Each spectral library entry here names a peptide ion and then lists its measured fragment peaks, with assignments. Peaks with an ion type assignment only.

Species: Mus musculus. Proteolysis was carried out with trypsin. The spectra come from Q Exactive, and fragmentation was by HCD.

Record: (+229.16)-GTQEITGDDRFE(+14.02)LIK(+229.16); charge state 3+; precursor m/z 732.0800
(230.170 100.0%) "whole tag"
(376.276 75.0%) "y1"
(582.354 56.2%) "y7(2+)"
(645.341 43.1%) "b4"
(524.840 37.8%) "y6(2+)"
(489.360 27.1%) "y2"
(1031.521 22.7%) "b8"
(120.081 19.6%) "immonium F"
(602.445 17.1%) "y3"
(758.425 16.5%) "b5"
(617.346 14.8%) "a4"
(516.297 13.9%) "b3"
(892.567 12.6%) "y5"
(287.192 9.7%) "b1"
(745.502 8.8%) "y4"
(388.240 8.0%) "b2"
(859.472 7.8%) "b6"
(1146.553 6.4%) "b9"
(360.244 6.0%) "a2"
(488.302 5.4%) "a3"
(730.428 5.4%) "a5"
(725.366 5.2%) "b11(2+)"
(651.832 4.9%) "b10(2+)"
(853.437 4.8%) "b13(2+)"
Certainty: probable, 90%

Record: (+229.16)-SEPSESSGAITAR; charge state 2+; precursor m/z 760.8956
(230.171 100.0%) "whole tag"
(446.245 67.7%) "b2"
(175.119 57.7%) "y1"
(1075.540 56.3%) "y11"
(418.250 38.6%) "a2"
(317.203 33.7%) "b1"
(1061.497 19.9%) "b9"
(289.208 16.7%) "a1"
(158.093 16.0%) "y1-NH3"
(990.462 15.4%) "b8"
(246.157 11.1%) "y2"
(330.178 10.4%) "y3-NH3"
(428.236 8.9%) "b2-H2O"
(1033.505 4.7%) "a9"
(229.130 4.1%) "y2-NH3"
(751.885 4.0%) "precursor-H2O(2+)"
(112.087 3.9%) "immonium R-NH3"
(543.297 3.9%) "b3"
(373.197 3.9%) "y8-NH3(2+)"
Certainty: confident, 99%